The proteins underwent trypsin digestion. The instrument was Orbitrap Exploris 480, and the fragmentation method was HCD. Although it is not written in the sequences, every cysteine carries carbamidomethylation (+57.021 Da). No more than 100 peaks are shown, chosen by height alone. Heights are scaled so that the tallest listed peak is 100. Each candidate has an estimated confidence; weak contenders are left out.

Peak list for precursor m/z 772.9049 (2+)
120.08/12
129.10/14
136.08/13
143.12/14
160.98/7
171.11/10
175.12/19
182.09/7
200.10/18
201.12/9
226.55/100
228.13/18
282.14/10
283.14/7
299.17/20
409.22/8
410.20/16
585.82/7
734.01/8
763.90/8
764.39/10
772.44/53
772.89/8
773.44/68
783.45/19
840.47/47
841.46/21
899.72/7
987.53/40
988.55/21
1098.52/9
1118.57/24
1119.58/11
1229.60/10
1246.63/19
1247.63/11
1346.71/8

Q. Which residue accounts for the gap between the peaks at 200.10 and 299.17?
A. With a residue mass of 99.07, valine (V) matches the gap of 99.07.

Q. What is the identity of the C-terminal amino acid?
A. It is arginine (R).

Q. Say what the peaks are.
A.
120.08 F immonium
143.12 internal AV-CO
171.11 internal AV
175.12 y1
182.09 b2-H2O
200.10 b2
228.13 internal VQ
282.14 b3-NH3
299.17 b3
409.22 b4-H2O
410.20 b4-NH3
763.90 parent-H2O++
764.39 parent-NH3++
783.45 y8
840.47 y9
841.46 y9 iso1
987.53 y10
1118.57 y11
1119.58 y11 iso1
1229.60 y12-NH3
1246.63 y12
1247.63 y12 iso1

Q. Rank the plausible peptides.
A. QAVQMFGPAQAAVAR, 99%

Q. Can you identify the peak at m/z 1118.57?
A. m/z 1118.57 is assigned as y11, that is, the last 11 residues (MFGPAQAAVAR), charge 1+.

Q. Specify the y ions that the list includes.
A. y1, y8, y9, y10, y11 and y12.

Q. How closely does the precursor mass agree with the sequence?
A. m/z (calc) = 772.9037; error = +1.5 ppm.

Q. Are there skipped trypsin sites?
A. Zero missed sites.